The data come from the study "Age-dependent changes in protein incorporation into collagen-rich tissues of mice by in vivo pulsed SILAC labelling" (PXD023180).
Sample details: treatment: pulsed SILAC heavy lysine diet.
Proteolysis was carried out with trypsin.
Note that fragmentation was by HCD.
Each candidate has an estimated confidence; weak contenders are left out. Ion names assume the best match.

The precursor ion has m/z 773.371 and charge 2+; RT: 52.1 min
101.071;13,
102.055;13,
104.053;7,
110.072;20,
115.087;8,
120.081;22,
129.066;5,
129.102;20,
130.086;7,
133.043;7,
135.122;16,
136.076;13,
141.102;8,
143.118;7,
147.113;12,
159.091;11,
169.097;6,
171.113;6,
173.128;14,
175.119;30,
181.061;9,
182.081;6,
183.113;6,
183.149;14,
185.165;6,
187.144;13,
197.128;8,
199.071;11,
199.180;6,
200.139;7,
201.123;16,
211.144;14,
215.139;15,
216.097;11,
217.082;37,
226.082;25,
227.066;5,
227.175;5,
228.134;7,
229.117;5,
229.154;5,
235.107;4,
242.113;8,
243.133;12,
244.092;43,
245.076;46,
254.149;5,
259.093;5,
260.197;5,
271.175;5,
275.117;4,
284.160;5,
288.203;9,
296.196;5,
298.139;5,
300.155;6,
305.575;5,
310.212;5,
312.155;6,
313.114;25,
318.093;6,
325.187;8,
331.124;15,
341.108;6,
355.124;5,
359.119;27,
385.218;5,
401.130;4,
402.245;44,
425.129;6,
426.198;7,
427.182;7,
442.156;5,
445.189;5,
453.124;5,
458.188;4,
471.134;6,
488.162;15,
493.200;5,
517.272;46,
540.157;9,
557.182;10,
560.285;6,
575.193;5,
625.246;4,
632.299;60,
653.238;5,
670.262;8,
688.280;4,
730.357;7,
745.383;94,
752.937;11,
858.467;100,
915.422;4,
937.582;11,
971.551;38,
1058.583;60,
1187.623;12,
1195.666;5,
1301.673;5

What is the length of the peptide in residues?
Number of residues: 13.

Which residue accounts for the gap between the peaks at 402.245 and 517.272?
Gap of 115.027 observed, consistent with residue mass 115.027 for aspartate (D).

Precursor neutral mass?
1544.727 Da; that is (m/z − 1.00728) times 2.

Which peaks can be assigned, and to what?
858.467 y7; 745.383 y6; 1058.583 y9; 632.299 y5; 245.076 b2; 517.272 y4; 402.245 y3; 244.092 int. EN; 971.551 y8; 217.082 a2; 175.119 y1; 359.119 b3; 226.082 int. EN-H2O; 201.123 int. SL; 331.124 a3; 488.162 b4; 173.128 int. SL-CO; 102.055 imm E; 1187.623 y10; 216.097 int. EN-CO; 557.182 b5-H2O; 288.203 y2; 670.262 b6-H2O; 228.134 int. NI; 200.139 int. NI-CO; 341.108 b3-H2O; 183.113 int. SL-H2O; 199.180 int. LL-CO; 471.134 b4-NH3; 385.218 y3-NH3; 575.193 b5; 1301.673 y11; 227.175 int. LL; 227.066 b2-H2O; 229.117 int. LD; 271.175 y2-NH3; 688.280 b6; 458.188 int. LDDN

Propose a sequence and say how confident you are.
DENESLLLDDNIR - secure

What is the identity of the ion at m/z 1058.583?
The signal at m/z 1058.583 is annotated y9: the last 9 residues (SLLLDDNIR), charge 1+.

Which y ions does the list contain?
y1, y2, y3, y4, y5, y6, y7, y8, y9, y10 and y11.

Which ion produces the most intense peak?
The signal at m/z 858.467 corresponds to y7, namely the last 7 residues (LLDDNIR), charge 1+.

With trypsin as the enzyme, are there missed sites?
Zero missed sites.